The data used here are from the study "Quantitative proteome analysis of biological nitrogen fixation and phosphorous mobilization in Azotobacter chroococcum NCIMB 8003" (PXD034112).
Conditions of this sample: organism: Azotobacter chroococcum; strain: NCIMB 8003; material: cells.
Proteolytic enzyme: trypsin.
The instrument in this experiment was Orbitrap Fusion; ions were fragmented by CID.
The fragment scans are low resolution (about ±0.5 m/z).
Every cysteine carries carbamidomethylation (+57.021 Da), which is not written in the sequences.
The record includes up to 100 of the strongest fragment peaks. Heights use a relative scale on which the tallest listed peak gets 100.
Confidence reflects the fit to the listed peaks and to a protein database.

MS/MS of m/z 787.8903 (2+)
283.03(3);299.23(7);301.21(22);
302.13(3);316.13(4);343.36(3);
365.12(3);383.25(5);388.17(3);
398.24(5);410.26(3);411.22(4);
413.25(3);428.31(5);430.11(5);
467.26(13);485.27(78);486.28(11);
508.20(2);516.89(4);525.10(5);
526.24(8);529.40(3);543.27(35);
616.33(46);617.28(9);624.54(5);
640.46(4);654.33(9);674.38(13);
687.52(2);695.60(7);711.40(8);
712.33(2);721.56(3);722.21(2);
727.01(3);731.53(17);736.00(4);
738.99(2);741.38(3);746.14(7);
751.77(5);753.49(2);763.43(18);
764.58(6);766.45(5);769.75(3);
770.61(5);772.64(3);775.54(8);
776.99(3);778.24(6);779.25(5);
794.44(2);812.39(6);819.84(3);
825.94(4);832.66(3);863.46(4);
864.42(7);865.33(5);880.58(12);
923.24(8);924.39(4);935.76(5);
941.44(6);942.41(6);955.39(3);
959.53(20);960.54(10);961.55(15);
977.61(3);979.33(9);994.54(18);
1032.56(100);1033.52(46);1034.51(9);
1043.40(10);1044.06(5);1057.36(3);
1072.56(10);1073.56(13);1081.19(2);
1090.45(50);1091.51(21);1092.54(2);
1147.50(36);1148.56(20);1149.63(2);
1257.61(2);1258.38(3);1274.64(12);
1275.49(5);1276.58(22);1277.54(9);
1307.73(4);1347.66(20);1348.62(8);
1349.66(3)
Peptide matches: {"INAEDPATFMPSPGK": 0.99}
PTMs: none; Calculated mass: 1573.7446 Da; Mass error: +13.6 ppm; Intensity explained: 73%; Cleavages seen: 12 of 14; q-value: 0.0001; Precursor neutral mass: 1573.766 Da; Stretches of unproven order: P13-K15
Ion assignments: {"301.21": "y(3)+", "388.17": "y(4)+", "485.27": "y(5)+", "616.33": "y(6)+", "763.43": "y(7)+", "864.42": "y(8)+", "1032.56": "y(10)+", "1147.50": "y(11)+", "1276.58": "y(12)+", "1347.66": "y(13)+", "674.38": "y(13)++", "731.53": "y(14)++", "299.23": "b(3)+", "428.31": "b(4)+", "543.27": "b(5)+", "640.46": "b(6)+", "711.40": "b(7)+", "812.39": "b(8)+", "959.53": "b(9)+", "1090.45": "b(10)+", "1274.64": "b(12)+", "467.26": "y(5)-H2O+", "410.26": "b(4)-H2O+", "411.22": "b(4)-NH3+", "526.24": "b(5)-NH3+", "794.44": "b(8)-H2O+", "941.44": "b(9)-H2O+", "942.41": "b(9)-NH3+", "1072.56": "b(10)-H2O+", "1073.56": "b(10)-NH3+", "1257.61": "b(12)-NH3+", "486.28": "y(5)+ isotope", "617.28": "y(6)+ isotope", "712.33": "b(7)+ isotope", "764.58": "y(7)+ isotope", "960.54": "b(9)+ isotope", "1033.52": "y(10)+ isotope", "1091.51": "b(10)+ isotope", "1148.56": "y(11)+ isotope", "1275.49": "b(12)+ isotope", "1277.54": "y(12)+ isotope", "1348.62": "y(13)+ isotope"}